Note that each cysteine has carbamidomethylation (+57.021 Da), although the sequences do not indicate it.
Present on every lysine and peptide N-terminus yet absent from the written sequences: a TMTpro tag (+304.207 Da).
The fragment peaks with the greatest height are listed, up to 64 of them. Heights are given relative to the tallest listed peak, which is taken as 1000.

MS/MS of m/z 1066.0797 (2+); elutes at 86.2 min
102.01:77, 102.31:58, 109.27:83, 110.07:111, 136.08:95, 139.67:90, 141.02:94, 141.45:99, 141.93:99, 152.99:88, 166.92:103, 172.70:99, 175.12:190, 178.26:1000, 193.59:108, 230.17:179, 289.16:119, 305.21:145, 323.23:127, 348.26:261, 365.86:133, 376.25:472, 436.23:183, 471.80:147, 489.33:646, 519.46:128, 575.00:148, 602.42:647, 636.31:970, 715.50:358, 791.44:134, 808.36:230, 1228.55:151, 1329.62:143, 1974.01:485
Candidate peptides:
1) ALLISTGYSLGDAEFNR, probability 90%
Elemental formula: C89[13C]7H152N22[15N]2O30
Share of listed intensity explained: 56%
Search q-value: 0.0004
Protein: Actinin alpha 4 (Actn4, A0A1L1SV25)
Protein's organism: Mus musculus
Neutral mass: 2130.145 Da
Peak assignments:
175.12: y1
289.16: y2
436.23: y3
636.31: y5
808.36: y7
1228.55: y11
1329.62: y12
376.25: b1
489.33: b2
602.42: b3
715.50: b4
348.26: a1
136.08: immonium Y
305.21: tag ion

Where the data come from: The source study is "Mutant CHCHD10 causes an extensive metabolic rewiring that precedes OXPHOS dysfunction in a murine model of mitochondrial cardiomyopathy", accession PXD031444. Origin (species): Mus musculus. The digest was prepared with trypsin. These are HCD spectra acquired on Orbitrap Fusion Lumos.